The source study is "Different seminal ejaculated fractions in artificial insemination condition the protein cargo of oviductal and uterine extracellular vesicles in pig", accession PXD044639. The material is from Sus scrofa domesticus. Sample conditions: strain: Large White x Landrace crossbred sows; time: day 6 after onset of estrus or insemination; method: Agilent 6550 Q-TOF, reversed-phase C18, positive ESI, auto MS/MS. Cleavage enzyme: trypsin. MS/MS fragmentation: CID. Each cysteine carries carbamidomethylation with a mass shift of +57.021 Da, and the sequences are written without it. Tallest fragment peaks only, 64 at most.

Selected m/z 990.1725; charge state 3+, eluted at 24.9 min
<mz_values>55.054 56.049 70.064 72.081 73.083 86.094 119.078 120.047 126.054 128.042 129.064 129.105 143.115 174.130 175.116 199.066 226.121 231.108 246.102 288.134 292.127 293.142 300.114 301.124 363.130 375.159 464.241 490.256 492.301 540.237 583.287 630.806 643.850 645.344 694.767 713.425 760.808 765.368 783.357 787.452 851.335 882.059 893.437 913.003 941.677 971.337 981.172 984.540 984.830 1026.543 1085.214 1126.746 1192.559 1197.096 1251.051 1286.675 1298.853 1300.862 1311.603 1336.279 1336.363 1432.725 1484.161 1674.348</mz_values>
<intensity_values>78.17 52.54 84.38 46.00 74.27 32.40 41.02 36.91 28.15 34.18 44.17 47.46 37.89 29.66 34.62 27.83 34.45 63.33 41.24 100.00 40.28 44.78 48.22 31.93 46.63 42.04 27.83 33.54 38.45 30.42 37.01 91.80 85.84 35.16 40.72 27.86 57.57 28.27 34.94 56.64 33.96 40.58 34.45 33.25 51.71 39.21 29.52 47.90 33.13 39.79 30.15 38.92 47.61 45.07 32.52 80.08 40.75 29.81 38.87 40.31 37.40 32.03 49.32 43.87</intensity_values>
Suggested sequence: SGM(ox)ALM(ox)EVNLLSGFTVPSDSLPLSETLK (60%)
Labelled peaks: [(70.064, "imm. P"), (72.081, "imm. V"), (86.094, "imm. L/I"), (363.130, "b4"), (643.850, "y12++"), (787.452, "y7"), (1286.675, "y12"), (1432.725, "y27-NH3++")]